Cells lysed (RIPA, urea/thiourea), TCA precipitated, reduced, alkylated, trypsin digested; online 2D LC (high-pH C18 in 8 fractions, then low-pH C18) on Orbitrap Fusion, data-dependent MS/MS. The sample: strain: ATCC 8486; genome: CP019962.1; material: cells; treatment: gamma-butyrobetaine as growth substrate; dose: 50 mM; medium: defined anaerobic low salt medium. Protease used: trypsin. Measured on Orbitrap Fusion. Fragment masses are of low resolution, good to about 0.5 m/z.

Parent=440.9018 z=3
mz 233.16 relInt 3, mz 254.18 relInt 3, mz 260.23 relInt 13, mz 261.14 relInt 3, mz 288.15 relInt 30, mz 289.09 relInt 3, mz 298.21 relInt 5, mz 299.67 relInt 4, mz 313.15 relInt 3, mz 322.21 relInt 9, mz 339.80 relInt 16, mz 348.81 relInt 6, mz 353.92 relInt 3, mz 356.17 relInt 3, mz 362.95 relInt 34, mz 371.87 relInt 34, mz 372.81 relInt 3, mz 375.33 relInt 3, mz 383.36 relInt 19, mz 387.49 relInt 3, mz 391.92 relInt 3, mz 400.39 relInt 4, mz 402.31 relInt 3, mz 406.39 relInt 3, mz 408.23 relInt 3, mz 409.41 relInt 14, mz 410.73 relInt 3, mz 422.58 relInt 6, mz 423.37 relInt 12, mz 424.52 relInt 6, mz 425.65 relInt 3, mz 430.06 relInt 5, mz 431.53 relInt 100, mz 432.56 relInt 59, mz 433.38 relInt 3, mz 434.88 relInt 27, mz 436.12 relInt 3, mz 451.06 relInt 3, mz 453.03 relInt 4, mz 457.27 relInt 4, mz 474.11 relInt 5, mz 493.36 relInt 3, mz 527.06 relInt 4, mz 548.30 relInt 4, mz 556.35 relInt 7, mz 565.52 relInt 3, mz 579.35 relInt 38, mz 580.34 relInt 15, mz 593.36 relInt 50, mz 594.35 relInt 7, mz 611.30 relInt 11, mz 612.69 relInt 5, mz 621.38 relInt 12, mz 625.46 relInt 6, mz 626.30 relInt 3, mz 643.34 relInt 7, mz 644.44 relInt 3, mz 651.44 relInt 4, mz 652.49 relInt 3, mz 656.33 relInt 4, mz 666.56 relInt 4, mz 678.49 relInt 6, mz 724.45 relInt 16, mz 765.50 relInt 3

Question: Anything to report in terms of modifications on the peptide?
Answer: None.

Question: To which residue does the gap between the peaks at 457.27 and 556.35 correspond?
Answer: Subtraction gives 99.08, which matches the residue mass of valine (V) (99.07).

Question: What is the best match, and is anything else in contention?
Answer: RQGDVSVGDFLK
Confidence in the match: 99%

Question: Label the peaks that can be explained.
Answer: 260.23 is y2, 579.35 is y5, 678.49 is y6, 339.80 is y6++, 765.50 is y7, 383.36 is y7++, 457.27 is b4, 556.35 is b5, 643.34 is b6, 322.21 is b6++, 371.87 is b7++, 724.45 is b7-H2O, 362.95 is b7-H2O++, 434.88 is prec-H2O+++, 580.34 is y5 iso1, 644.44 is b6 iso1

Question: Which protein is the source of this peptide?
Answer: Glutamate--tRNA ligase (gltX, A0ABT5UKU7), residues 260 to 271.

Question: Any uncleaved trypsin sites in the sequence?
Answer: Yes: after R1 (1 in all).